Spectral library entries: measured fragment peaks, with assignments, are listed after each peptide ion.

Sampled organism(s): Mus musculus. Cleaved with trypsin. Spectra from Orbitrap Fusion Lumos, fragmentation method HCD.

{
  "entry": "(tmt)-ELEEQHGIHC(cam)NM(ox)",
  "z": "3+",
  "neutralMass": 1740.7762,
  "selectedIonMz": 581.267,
  "data": [[133.043, 18, "imm C(cam)"], [166.053, 18, "y1"], [178.203, 56], [182.044, 7], [195.088, 7, "internal HG"], [230.059, 5], [230.170, 12, "tag ion"], [275.080, 5, "internal C(cam)N"], [276.065, 6], [280.096, 6, "y2"], [290.161, 7], [298.097, 11, "internal HC(cam)"], [308.172, 19, "internal HGI"], [331.218, 9, "a1"], [359.102, 6], [359.212, 24, "b1"], [376.276, 14], [412.140, 5, "internal HC(cam)N"], [413.123, 6], [416.164, 7], [423.100, 6, "y3-17"], [425.561, 14], [434.892, 6], [444.302, 7, "a2"], [445.230, 6, "internal HGIH"], [457.900, 6], [472.297, 21, "b2"], [475.743, 6], [478.904, 12], [484.255, 9], [489.740, 8, "b6-17^2"], [498.253, 22, "b6^2"], [511.244, 6], [512.768, 6], [517.758, 7, "b7-18^2"], [518.250, 11, "b7-17^2"], [520.903, 7], [526.579, 20], [526.764, 100, "b7^2"], [554.253, 5], [569.309, 17], [573.345, 7, "a3"], [577.186, 10, "y4"], [583.230, 6], [583.306, 25, "b8^2"], [601.339, 75, "b3"], [629.326, 6], [637.838, 25], [651.835, 28, "b9^2"], [683.291, 5, "y11-18^2"], [702.387, 17, "a4"], [717.853, 8], [730.381, 75, "b4"], [747.292, 5, "y6"], [747.408, 20], [789.365, 6], [820.349, 6, "y7-64"], [830.445, 19, "a5"], [858.440, 77, "b5"], [884.349, 5, "y7"], [995.498, 8, "b6"], [1052.520, 22, "b7"], [1137.608, 8, "a8"], [1165.603, 19, "b8"]]
}
Certainty: near certain

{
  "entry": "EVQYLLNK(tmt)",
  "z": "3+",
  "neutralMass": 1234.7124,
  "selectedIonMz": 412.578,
  "data": [[136.076, 29, "imm Y"], [138.091, 3], [147.076, 2], [156.102, 2], [157.126, 9], [178.199, 3], [178.206, 4], [183.113, 42], [186.153, 2], [188.160, 2], [193.142, 11], [199.181, 2], [201.123, 21, "a2"], [202.086, 2], [211.108, 26, "b2-18"], [216.144, 5], [228.134, 13, "internal VQ"], [229.108, 3], [229.118, 7, "b2"], [230.170, 53, "tag ion"], [243.134, 4], [246.124, 7], [246.145, 2], [247.108, 18], [249.160, 9, "internal YL-28"], [256.129, 3], [264.134, 13, "internal QY-28"], [269.186, 3], [274.119, 5], [275.103, 3], [277.155, 5, "internal YL"], [292.129, 10, "internal QY"], [293.113, 3], [297.181, 2], [311.171, 6], [313.244, 5], [329.182, 2, "a3"], [330.270, 3], [331.254, 3], [339.166, 68, "b3-18"], [357.177, 36, "b3"], [359.250, 2, "y1-17"], [376.276, 52, "y1"], [386.260, 4], [387.203, 2], [388.187, 3], [391.198, 2, "internal VQY"], [405.213, 6, "internal QYL"], [406.197, 3], [419.193, 4], [425.239, 2], [457.208, 2], [472.309, 2, "y2-18"], [473.292, 27, "y2-17"], [474.235, 2], [490.319, 100, "y2"], [492.245, 2, "a4"], [501.287, 12], [502.230, 6, "b4-18"], [516.245, 2], [520.240, 5, "b4"], [586.376, 6, "y3-17"], [603.403, 23, "y3"], [716.486, 3, "y4"]]
}
Certainty: near certain

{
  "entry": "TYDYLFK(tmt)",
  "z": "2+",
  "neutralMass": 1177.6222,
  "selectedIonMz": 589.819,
  "data": [[120.081, 14, "imm F"], [136.076, 28, "imm Y"], [173.150, 1], [174.091, 2], [176.107, 1], [178.199, 2], [178.205, 4], [192.102, 6], [193.097, 4], [207.113, 1], [215.139, 1], [217.097, 1], [219.113, 2], [221.128, 1], [230.170, 19, "tag ion"], [233.092, 2], [233.165, 1], [237.123, 100, "a2"], [247.108, 1, "b2-18"], [249.160, 4, "internal YL-28"], [251.103, 18, "internal YD-28"], [265.119, 19, "b2"], [266.692, 3], [277.155, 1, "internal YL"], [279.098, 18, "internal YD"], [288.135, 1], [305.186, 2], [308.161, 1], [344.124, 1], [359.249, 1, "y1-17"], [362.135, 4, "b3-18"], [376.276, 49, "y1"], [380.146, 35, "b3"], [386.260, 1], [392.182, 1, "internal DYL"], [395.202, 1], [396.156, 1], [442.161, 2, "internal YDY"], [448.209, 3], [475.219, 1], [477.324, 1], [491.303, 1], [515.214, 2], [522.342, 1], [523.345, 95, "y2"], [636.429, 43, "y3"], [651.334, 4], [662.372, 1], [773.389, 3], [774.391, 3], [788.393, 1], [789.395, 1], [799.492, 23, "y4"], [896.508, 1, "y5-18"], [914.519, 27, "y5"], [937.457, 1]]
}
Certainty: near certain

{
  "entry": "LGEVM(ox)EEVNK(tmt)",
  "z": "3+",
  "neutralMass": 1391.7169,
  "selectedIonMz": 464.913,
  "data": [[120.081, 39], [136.076, 14], [143.081, 10], [158.092, 6], [166.061, 7], [167.082, 7], [167.093, 9], [171.113, 9, "b2"], [175.086, 14], [175.119, 19], [178.201, 24], [183.113, 10], [185.092, 42], [193.142, 7], [195.076, 15], [195.088, 8], [213.087, 21], [216.144, 9], [217.097, 8], [223.155, 7], [230.170, 73, "tag ion"], [234.124, 16], [237.135, 7], [246.156, 6], [247.111, 6], [251.150, 12], [277.085, 14], [286.139, 8, "internal GEV"], [296.135, 11], [300.156, 13, "b3"], [303.178, 7], [305.135, 6], [308.172, 7], [334.151, 8], [339.664, 7], [342.130, 6], [352.161, 9], [369.188, 6], [376.153, 9, "internal EVM(ox)"], [376.276, 100, "y1"], [397.183, 6], [399.224, 7, "b4"], [399.689, 7], [406.128, 9, "internal M(ox)EE"], [408.695, 6], [433.174, 6, "internal GEVM(ox)"], [454.194, 7], [473.292, 15, "y2-17"], [489.360, 6], [490.319, 100, "y2"], [501.287, 6], [539.339, 67], [581.268, 17], [589.387, 24, "y3"], [610.265, 6], [652.423, 35], [653.426, 39], [678.320, 57], [765.506, 13], [766.510, 21], [771.479, 9], [773.489, 9], [774.487, 11], [816.383, 7]]
}
Certainty: near certain